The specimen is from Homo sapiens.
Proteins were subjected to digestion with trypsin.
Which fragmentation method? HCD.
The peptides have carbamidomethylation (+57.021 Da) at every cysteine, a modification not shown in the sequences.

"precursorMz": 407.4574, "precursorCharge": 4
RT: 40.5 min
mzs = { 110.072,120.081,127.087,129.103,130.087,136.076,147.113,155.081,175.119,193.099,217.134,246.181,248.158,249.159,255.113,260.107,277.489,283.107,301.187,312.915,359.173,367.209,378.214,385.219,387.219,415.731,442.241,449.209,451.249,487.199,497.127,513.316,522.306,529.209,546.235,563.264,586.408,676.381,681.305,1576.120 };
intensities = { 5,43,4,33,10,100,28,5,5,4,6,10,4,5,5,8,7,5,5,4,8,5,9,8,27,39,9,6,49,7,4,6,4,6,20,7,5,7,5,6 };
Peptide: NPFFGYAGPYKHTK
How sure: very strong, 99%
Matched intensity: 81%; Measured neutral mass: 1625.800 Da
Labelled peaks: immonium H at 110.072, immonium F at 120.081, GP-CO internal at 127.087, y(1)-H2O+ at 129.103, y(1)-NH3+ at 130.087, immonium Y at 136.076, y(1)+ at 147.113, GP internal at 155.081, y(2)+ at 248.158, y(7)+++ at 277.489, b(3)+ at 359.173, y(3)-H2O+ at 367.209, y(6)-H2O++ at 378.214, y(3)+ at 385.219, y(6)++ at 387.219, y(7)++ at 415.731, y(8)-H2O++ at 442.241, y(8)++ at 451.249, y(4)+ at 513.316, b(5)-NH3+ at 546.235, b(5)+ at 563.264, y(5)+ at 676.381